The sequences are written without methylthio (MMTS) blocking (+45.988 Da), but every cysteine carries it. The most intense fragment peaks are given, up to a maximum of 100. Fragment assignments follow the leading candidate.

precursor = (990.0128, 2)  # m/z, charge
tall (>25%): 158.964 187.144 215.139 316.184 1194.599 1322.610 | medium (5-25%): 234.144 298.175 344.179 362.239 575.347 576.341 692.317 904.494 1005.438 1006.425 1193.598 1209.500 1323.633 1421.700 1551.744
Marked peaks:
m/z 187.144: a2+
m/z 215.139: b2+
m/z 234.144: y2+
m/z 298.175: b3-H2O+
m/z 316.184: b3+
m/z 344.179: internal TLE
m/z 362.239: y3+
m/z 575.347: y5+
m/z 904.494: y8+
m/z 1193.598: y11+
m/z 1322.610: y12+
m/z 1421.700: y13+
Possible identities: {"TITLEVESSDTIDNVKSK": "90%"}
PTMs: none
Calculated mass: 1978.0106 Da
Mass error: +0.2 ppm
Intensity explained: 64%
Cleavages seen: 9 of 17
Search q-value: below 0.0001
Neutral mass: 1978.011 Da
Order taken from the database: T1-I2, L4-E5, S8-D10, T11-D13, N14-V15, S17-K18

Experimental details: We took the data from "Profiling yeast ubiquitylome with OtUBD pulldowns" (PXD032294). The sample was sourced from Saccharomyces cerevisiae. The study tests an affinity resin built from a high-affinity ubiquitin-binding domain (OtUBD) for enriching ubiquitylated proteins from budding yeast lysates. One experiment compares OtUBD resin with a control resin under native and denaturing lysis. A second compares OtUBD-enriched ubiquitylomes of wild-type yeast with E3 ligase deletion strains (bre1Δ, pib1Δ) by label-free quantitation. Sample details: material: whole cell lysate, affinity pulldown eluate; medium: YPD; time: mid-exponential phase. Digest: trypsin. The experiment used Q Exactive as its mass spectrometer.